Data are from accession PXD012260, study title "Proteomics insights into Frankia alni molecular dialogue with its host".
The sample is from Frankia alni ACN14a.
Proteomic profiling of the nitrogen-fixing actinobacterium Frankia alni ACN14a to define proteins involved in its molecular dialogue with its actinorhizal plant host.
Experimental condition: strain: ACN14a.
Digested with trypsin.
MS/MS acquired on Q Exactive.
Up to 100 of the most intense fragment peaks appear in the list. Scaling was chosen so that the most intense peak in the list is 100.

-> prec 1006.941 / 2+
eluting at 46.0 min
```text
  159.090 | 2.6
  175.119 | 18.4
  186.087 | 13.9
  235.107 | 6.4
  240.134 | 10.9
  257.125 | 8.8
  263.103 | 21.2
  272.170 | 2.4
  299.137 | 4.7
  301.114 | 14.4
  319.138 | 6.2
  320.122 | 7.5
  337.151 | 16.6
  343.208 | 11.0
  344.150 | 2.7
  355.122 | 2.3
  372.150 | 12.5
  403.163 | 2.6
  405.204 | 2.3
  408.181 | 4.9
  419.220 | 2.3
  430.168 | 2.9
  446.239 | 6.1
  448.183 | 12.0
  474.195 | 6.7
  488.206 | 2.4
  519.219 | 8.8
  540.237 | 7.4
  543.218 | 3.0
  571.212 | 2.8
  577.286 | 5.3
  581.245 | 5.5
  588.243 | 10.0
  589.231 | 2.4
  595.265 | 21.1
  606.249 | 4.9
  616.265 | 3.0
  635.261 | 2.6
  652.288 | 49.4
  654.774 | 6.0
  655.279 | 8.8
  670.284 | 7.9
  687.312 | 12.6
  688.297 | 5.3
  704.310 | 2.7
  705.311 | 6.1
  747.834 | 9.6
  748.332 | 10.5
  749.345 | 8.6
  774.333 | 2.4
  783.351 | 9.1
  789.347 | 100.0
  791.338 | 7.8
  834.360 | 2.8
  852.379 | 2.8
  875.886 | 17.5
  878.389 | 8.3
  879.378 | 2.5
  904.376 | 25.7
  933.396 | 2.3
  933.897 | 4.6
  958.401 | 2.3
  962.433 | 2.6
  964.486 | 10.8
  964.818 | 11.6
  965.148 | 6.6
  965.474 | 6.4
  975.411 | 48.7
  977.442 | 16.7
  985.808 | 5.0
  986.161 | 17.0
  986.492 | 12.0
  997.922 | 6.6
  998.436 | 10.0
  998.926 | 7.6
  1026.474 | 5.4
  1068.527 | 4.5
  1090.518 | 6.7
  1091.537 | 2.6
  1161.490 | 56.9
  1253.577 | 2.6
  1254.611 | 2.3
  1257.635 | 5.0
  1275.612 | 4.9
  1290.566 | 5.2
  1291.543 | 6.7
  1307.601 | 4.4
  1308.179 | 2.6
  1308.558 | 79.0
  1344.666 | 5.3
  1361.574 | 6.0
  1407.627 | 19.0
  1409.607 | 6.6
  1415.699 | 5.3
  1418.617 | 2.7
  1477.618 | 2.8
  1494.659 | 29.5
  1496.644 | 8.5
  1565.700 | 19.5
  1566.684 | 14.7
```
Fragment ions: y1 (175.119) | y4 (595.265) | y5 (652.288) | y6 (789.347) | y7 (904.376) | y8 (975.411) | y8^2+ (488.206) | y9 (1161.490) | y9^2+ (581.245) | y10 (1308.558) | y10^2+ (654.774) | y11 (1407.627) | y11^2+ (704.310) | y12 (1494.659) | y12^2+ (747.834) | y13 (1565.700) | y13^2+ (783.351) | y15^2+ (875.886) | y16^2+ (933.396) | b2 (263.103) | b3 (320.122) | b4 (448.183) | b5 (519.219) | b6 (606.249) | b7 (705.311) | b8 (852.379) | b12 (1361.574) | b13 (1418.617) | y5-NH3 (635.261) | y10-H2O (1290.566) | y10-NH3 (1291.543) | y12-NH3 (1477.618) | b4-H2O (430.168) | b6-H2O (588.243) | b6-NH3 (589.231) | b7-H2O (687.312) | b7-NH3 (688.297) | a2 (235.107) | precursor-H2O^2+ (997.922) | precursor-NH3^2+ (998.436) | internal-GQ (186.087) | internal-GQA (257.125) | internal-DGQ (301.114) | internal-DGQA (372.150) | Imm-W (159.090) | y10^2+ isotope (655.279) | y12^2+ isotope (748.332) | y16^2+ isotope (933.897)
Peptide call: FDGQASVFWADHGPC[+57.0215]YR
Assignment confidence: 99%
Other contenders: n/a
PTMs: carbamidomethylation on C15
Chemical formula: C91H121N25O26S
Intensity explained: 70%
Bonds covered: 14 of 16
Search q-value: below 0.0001
From protein: Probable adenylyltransferase/sulfurtransferase MoeZ (moeB, Q0RD00)
Protein's organism: Frankia alni
Neutral mass: 2011.867 Da
Stretches of unproven order: P14-Y16